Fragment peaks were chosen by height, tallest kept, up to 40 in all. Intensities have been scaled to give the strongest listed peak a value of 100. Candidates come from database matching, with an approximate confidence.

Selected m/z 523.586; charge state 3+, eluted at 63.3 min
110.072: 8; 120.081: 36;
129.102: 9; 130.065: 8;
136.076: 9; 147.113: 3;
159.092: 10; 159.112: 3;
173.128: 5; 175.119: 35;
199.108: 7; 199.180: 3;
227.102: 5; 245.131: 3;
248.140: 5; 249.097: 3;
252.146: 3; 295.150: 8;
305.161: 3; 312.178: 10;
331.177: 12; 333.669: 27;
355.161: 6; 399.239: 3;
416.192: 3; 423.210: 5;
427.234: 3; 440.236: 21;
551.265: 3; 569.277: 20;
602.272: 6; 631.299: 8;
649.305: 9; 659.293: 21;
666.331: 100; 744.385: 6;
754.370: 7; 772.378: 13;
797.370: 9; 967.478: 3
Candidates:
1) GFT[Dehydrated]AGWGLMPEQHR - moderate
Neutral mass: 1567.736 Da
Annotated peaks:
* 110.072 = H immonium
* 120.081 = F immonium
* 159.092 = W immonium
* 175.119 = y(1)
* 199.108 = internal-PE-CO
* 227.102 = internal-PE
* 245.131 = internal-LM
* 295.150 = y(2)-NH3
* 312.178 = y(2)
* 333.669 = y(5)(2+)
* 355.161 = internal-PEQ
* 416.192 = b(5)
* 423.210 = y(3)-NH3
* 440.236 = y(3)
* 551.265 = y(4)-H2O
* 569.277 = y(4)
* 602.272 = b(6)
* 631.299 = a(7)
* 649.305 = y(5)-NH3
* 659.293 = b(7)
* 666.331 = y(5)
* 744.385 = a(8)
* 754.370 = b(8)-H2O
* 772.378 = b(8)
* 797.370 = y(6)
* 967.478 = y(8)

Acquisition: The sample material stems from Dreissena polymorpha. The peptides come from proteins digested with trypsin. The measurements were made on Q Exactive HF.